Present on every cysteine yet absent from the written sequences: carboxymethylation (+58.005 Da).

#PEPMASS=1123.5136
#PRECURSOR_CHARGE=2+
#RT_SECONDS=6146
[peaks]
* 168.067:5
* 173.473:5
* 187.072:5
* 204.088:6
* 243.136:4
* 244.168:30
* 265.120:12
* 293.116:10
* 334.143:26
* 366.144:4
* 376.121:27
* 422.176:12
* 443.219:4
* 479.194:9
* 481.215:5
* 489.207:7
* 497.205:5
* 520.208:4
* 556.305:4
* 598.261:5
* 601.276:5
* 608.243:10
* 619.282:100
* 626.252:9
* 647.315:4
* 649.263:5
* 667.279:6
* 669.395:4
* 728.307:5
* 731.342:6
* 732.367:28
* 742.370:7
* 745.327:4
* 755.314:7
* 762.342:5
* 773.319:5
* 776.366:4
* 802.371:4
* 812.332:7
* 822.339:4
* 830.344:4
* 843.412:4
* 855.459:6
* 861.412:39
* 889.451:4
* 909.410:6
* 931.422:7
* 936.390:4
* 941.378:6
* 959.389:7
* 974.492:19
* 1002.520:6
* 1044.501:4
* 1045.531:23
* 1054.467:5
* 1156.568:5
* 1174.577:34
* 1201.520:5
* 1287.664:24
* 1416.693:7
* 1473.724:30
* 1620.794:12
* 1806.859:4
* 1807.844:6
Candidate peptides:
- EYFGEFGEIEAIELPM[Dioxidation]DPK [very likely, 90%]
Molecular formula: C102H148N20O35S | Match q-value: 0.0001 | Stretches of unproven order: E1-Y2, P15-D17, P18-K19
Annotated peaks:
ion	m/z
y5	619.282
y7	861.412
y10	1174.577
y2	244.168
y13	1473.724
y6	732.367
internal-PM[Dioxidation]D	376.121
internal-FGE	334.143
y11	1287.664
y9	1045.531
y8	974.492
b3-H2O	422.176
a2	265.120
y14	1620.794
b5-H2O	608.243
b2	293.116
b5	626.252
b4-H2O	479.194
b8	959.389
b7-H2O	812.332
b6-H2O	755.314
y12	1416.693
internal-LPM[Dioxidation]D	489.207
b8-H2O	941.378
a5	598.261
internal-GE	187.072
b9-H2O	1054.467
internal-FGEF	481.215
b4	497.205
b10	1201.520
b6	773.319
y10-H2O	1156.568
y5-H2O	601.276
b7	830.344
internal-EIEA	443.219
y16	1806.859
y7-H2O	843.412
internal-EI	243.136
a6	745.327

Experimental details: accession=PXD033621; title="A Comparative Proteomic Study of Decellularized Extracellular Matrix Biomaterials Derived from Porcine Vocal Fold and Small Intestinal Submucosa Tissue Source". The material is from Sus scrofa. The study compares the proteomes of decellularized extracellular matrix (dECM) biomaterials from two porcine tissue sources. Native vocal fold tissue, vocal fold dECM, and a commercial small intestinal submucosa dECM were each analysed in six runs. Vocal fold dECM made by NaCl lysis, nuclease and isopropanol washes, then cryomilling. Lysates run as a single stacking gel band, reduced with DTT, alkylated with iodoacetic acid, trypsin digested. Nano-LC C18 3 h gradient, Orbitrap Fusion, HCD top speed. Recorded for this sample: material: small intestinal submucosa; treatment: decellularized (commercial). Protein digestion was performed with trypsin. Spectra from Orbitrap Fusion.